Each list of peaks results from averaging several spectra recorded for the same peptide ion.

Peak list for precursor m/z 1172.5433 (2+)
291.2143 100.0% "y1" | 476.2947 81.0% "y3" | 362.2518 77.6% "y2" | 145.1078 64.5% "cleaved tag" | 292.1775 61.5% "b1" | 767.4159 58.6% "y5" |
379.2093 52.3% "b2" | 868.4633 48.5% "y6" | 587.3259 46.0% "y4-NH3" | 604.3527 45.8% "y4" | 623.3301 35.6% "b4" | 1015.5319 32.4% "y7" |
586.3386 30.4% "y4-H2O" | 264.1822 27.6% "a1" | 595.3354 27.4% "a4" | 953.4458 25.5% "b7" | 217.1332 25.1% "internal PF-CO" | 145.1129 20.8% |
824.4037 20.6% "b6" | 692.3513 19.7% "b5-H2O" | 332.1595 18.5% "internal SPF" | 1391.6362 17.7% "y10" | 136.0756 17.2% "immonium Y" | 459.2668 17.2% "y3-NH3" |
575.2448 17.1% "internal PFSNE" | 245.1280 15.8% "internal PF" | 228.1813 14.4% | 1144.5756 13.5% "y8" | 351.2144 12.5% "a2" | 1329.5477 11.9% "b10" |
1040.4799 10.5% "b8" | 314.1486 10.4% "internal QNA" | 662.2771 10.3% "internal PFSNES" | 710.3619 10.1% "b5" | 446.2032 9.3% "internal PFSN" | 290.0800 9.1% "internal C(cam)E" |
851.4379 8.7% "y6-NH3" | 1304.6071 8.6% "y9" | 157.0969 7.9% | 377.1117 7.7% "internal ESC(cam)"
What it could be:
1) (itraq4)-FSPFSNESC(cam)EFTYQNAK(itraq4) (almost certain)
Chemical formula: C99[13C]6H150N24[15N]2O33S; Intensity explained: 96%; Bonds covered: 15 of 16; Order taken from the database: P3-F4

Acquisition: Source species: Plasmodium falciparum. The technique used to fragment the peptides was HCD.